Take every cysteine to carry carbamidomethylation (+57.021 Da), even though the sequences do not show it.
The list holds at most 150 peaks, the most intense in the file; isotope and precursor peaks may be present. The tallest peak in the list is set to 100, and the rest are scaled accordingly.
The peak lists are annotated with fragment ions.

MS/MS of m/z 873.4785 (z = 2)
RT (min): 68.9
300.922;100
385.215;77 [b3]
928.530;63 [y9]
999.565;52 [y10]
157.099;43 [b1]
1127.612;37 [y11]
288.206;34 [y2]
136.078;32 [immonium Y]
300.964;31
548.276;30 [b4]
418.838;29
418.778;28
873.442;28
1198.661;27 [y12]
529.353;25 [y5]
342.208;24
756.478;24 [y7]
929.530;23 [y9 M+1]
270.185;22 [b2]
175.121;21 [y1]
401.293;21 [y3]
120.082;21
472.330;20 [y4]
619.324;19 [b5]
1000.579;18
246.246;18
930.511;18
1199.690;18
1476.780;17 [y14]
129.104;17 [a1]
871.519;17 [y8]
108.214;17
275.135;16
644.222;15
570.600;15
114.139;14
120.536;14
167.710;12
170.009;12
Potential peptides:
1. [+43.0058]-LLDYAQAGDNIGALLR (prob. 0.90)
Mods: carbamylation on the N-terminus | Molecular formula: C76H124N22O25 | Mass error: +18.1 ppm | Explained intensity: 58% | Bond coverage: 14 of 15 | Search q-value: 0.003 | Neutral mass: 1744.942 Da | Order not shown by the fragments: N10-I11

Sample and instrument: Sample conditions: material: bacterial cells; medium: meat simulation medium; time: exponential growth phase. Protease: trypsin. Instrument: Q Exactive HF-X (fragmentation by HCD).